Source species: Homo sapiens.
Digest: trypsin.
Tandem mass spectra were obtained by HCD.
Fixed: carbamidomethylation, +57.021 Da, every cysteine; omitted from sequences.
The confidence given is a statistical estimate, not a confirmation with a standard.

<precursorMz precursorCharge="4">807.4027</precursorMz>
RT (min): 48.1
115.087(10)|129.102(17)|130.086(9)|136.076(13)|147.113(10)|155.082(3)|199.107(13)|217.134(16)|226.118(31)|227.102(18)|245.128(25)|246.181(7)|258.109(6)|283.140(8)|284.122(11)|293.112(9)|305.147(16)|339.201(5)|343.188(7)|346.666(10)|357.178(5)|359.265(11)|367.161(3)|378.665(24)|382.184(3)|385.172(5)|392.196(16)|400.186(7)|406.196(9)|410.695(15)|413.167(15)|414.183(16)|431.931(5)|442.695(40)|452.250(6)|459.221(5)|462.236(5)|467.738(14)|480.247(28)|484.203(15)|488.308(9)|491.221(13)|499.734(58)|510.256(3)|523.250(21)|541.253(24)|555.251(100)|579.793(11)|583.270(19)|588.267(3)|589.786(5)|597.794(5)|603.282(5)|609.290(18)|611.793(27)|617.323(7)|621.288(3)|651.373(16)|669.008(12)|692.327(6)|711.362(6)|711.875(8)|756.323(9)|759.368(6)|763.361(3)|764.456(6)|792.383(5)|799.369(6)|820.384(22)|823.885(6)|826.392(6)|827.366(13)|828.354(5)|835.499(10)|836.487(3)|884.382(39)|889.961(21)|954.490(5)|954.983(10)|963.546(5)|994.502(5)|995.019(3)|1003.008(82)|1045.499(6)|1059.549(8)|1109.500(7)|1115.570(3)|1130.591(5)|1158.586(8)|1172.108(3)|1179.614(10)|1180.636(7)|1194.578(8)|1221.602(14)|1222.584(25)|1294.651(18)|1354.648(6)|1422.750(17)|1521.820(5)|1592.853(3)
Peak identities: y1 at 147.11, y2 at 246.18, y3 at 359.27, y4 at 488.31, y5 at 651.37, y6 at 764.46, y7 at 835.50, y8 at 963.55, y10 at 1179.61, y11 at 1294.65, y12 at 1422.75, y12 2+ at 711.88, y13 at 1521.82, y14 at 1592.85, y16 2+ at 889.96, y17 2+ at 954.49, y18 2+ at 1003.01, y18 3+ at 669.01, y19 2+ at 1059.55, y21 2+ at 1172.11, b2 at 343.19, b3 at 480.25, b4 at 609.29, b4 2+ at 305.15, b5 at 756.32, b5 2+ at 378.67, b6 at 827.37, b6 2+ at 414.18, b7 at 884.38, b7 2+ at 442.70, b8 2+ at 491.22, b9 at 1109.50, b9 2+ at 555.25, b10 at 1222.58, b10 2+ at 611.79, y1-H2O at 129.10, y1-NH3 at 130.09, y18-NH3 2+ at 994.50, b3-H2O at 462.24, b5-CH4SO at 692.33, b6-CH4SO at 763.36, b7-CH4SO at 820.38, b9-CH4SO at 1045.50, b10-CH4SO at 1158.59, b10-NH3 2+ at 603.28, a3 at 452.25, a6 at 799.37, a10 at 1194.58, int(GP) at 155.08, int(PE-CO) at 199.11, int(PQ) at 226.12, int(PE) at 227.10, int(EQ) at 258.11, int(GPQ) at 283.14, int(PEG) at 284.12, int(YE) at 293.11, int(PQL) at 339.20, int(GEAV) at 357.18, int(LYE) at 406.20, int(PEGE) at 413.17, int(PEGEA) at 484.20, int(PEGEAV) at 583.27, imm. Y at 136.08
Likeliest peptide: RWHEM(ox)AGPQLPEGEAVKDSEQALYELVK (0.99)
Theoretical neutral mass: 3225.5765 Da; Intensity explained: 72%; Bond coverage: 24 of 27; From protein: Mesoderm induction early response protein 2 (MIER2, Q8N344); Taxon: Homo sapiens; Measured neutral mass: 3225.582 Da